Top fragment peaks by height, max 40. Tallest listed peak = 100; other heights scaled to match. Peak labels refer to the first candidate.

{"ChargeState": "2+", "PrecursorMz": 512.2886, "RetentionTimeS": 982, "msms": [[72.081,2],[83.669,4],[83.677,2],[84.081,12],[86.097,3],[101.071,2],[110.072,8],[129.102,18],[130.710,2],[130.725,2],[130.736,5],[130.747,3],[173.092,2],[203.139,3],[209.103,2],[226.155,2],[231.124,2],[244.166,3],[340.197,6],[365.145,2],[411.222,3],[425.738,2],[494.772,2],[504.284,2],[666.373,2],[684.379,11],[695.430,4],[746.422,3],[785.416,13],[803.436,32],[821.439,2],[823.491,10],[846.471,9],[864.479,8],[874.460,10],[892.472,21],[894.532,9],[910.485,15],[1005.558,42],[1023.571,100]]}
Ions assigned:
1023.571 prec
892.472 b8
84.081 Imm-K-NH3
684.379 b6
874.460 b8-H2O
823.491 y7
894.532 y8
864.479 a8
110.072 Imm-H
340.197 y3
695.430 y6
411.222 b7^2+
86.097 Imm-L/I
203.139 y2
173.092 a2
666.373 b6-H2O
101.071 Imm-Q
821.439 b7
Top hit: EAQARKHAL
Probability correct: 0.99
PTMs: none
Formula: C43H74N16O13
Precursor error: +0.5 ppm
Share of listed intensity explained: 56%
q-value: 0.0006
Precursor neutral mass: 1022.563 Da
Residues the ladder does not order: A4-K6

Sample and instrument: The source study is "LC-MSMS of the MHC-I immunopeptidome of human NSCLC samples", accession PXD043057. This sample is of Homo sapiens origin. Conditions of this sample: material: lung tumor tissue; clinical group: non-small cell lung carcinoma; extract: MHC class I immunoprecipitation (W6/32), eluted peptides. Protease digestion: not performed. Instrument used: orbitrap.